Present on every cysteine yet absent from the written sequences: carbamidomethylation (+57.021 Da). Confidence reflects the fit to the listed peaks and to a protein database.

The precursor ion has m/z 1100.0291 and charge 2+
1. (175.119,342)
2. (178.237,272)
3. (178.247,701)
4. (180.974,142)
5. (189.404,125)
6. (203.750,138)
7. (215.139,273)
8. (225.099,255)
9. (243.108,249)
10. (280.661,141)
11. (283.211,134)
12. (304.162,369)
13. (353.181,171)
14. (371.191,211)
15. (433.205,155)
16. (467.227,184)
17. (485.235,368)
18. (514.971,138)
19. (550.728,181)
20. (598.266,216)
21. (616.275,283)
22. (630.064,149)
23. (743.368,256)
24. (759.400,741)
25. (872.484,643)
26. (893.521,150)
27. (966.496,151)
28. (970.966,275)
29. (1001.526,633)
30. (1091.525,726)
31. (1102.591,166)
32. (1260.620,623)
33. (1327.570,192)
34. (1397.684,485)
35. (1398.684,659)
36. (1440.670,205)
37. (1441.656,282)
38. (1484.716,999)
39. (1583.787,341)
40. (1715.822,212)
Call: EIQNMVSHCVELPTKEER
Probability: 0.99
Alternative assignments: nothing close
PTMs: only the fixed ones; Formula: C91H151N27O32S2; Calculated monoisotopic mass: 2198.0460 Da; Precursor error: -1.1 ppm; Explained intensity: 72%; Bonds covered: 12 of 17; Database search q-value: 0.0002; Neutral mass: 2198.044 Da
Labelled peaks: y1 at 175.119 | y2 at 304.162 | y3 at 433.205 | y6 at 759.400 | y7 at 872.484 | y8 at 1001.526 | y10 at 1260.620 | y11 at 1397.684 | y12 at 1484.716 | y13 at 1583.787 | b3 at 371.191 | b4 at 485.235 | b5 at 616.275 | b11 at 1327.570 | b12 at 1440.670 | b3-H2O at 353.181 | b4-H2O at 467.227 | b5-H2O at 598.266 | a2 at 215.139 | prec-NH3++ at 1091.525 | int(SH) at 225.099 | int(QN) at 243.108 | y11 13C at 1398.684

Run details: Sampled organism(s): Prevotella intermedia ATCC 25611 = DSM 20706. Sample details: strain: ATCC 25611. The proteins had been digested by trypsin. Mass spectrometer Orbitrap Fusion Lumos, fragmentation HCD.